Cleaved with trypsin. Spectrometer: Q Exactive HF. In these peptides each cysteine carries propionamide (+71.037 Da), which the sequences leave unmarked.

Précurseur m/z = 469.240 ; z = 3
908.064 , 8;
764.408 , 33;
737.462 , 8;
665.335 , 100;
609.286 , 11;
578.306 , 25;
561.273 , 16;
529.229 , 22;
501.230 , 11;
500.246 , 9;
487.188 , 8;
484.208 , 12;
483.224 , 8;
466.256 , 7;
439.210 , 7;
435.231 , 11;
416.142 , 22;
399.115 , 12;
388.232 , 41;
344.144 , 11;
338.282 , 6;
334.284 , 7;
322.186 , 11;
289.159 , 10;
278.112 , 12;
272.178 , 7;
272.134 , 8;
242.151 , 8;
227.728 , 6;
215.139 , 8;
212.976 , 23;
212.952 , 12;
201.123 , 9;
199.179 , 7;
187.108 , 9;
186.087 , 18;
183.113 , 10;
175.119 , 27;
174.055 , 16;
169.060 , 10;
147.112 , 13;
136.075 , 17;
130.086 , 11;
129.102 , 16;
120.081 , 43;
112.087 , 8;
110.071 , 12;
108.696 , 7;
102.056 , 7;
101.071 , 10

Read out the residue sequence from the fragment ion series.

Neutral mass 1404.698 Da (precursor m/z 469.240, 3+).

y ladder as read from the C-terminus, with water plus a proton (19.018) as the base:
y1 175.119: +156.101 = R
y2 289.159: +114.040 = N
y3 388.232: +99.073 = V
y4 578.306: +190.074 = W(+3.99)
y5 665.335: +87.029 = S
y6 764.408: +99.073 = V
Intact peptide (MH+) less the final y ion: 641.30 = an unread stretch

b ladder, starting at 1.007 for a proton, read from the N-terminus:
b2 186.087: +185.080 = a gap consistent with A + N, or G + Q
b4 416.142: +230.055 = possibly D + D
b5 529.229: +113.087 = L/I

Joining the ladders at b 529.229 and y 764.408: 113.08 = L/I

That gives (185.080 Da)(230.055 Da)LLVSW[+3.9949]VNR; these steps do not settle the rest. Any L could be I.

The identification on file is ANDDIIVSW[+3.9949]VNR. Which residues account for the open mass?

185.080: AN, 185.080 by calculation
230.055: DD, 230.054 by calculation
The peptide's calculated mass is 1404.700 Da.

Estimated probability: 90%
Peaks accounted for: y1 175.119, y2 289.159, y3 388.232, y4 578.306, y5 665.335, y6 764.408, b2 186.087, b4 416.142, b5 529.229, y2-NH3 272.134, y4-NH3 561.273, b2-NH3 169.060, b4-NH3 399.115, a5 501.230, internal VS 187.108, internal SW[+3.9949] 278.112, internal DDI 344.144, Imm-R-NH3 112.087